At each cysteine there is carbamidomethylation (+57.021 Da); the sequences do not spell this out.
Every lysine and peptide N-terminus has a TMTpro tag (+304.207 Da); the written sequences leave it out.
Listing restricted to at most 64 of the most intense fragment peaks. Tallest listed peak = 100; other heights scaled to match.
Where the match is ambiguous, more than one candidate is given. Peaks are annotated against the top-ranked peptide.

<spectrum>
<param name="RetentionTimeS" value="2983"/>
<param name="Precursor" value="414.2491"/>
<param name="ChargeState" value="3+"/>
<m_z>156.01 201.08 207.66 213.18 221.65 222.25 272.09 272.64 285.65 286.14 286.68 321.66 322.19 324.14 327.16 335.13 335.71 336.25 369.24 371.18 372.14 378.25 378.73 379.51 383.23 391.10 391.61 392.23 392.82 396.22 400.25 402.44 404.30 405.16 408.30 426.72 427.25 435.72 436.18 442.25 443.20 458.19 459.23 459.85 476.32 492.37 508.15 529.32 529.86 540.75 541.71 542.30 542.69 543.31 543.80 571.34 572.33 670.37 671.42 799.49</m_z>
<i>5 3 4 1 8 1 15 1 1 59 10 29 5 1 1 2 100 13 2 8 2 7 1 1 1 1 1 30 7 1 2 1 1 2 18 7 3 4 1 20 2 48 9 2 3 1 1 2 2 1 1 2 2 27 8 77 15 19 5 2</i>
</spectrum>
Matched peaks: 272.09: y2, 371.18: y3, 458.19: y4, 571.34: y5, 442.25: b1, 221.65: b1^2+, 392.23: b4^2+, 435.72: b5^2+, 426.72: b5-H2O^2+, 476.32: b6-H2O^2+, 543.31: a2, 286.14: y5^2+ or b2^2+, 335.71: y6^2+ or b3^2+, 670.37: b3 or y6, 408.30: prec-H2O^3+, 372.14: y3 M+1, 443.20: b1 M+1, 459.23: y4 M+1, 572.33: y5 M+1
Best candidate: HEVLSVPR, firm, 98%
Mods: only the fixed ones
Formula: C49[13C]7H94N14[15N]2O15
Calculated mass: 1239.7260 Da
Error: -0.4 ppm
Intensity explained: 77%
Bonds covered: 5 of 7
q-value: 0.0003
Protein match: RfbN protein (KY5_8107c, A0A291QNP5)
Location: 96-103
Organism: Streptomyces formicae
Neutral mass: 1239.725 Da
Residues whose order the peaks leave open: E2-V3, P7-R8

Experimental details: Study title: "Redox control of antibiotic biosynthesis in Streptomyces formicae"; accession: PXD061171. This one is from Streptomyces formicae. The proteins had been digested by trypsin. Instrument and fragmentation method: Orbitrap Eclipse, CID. Fragment tolerance: 0.5 m/z.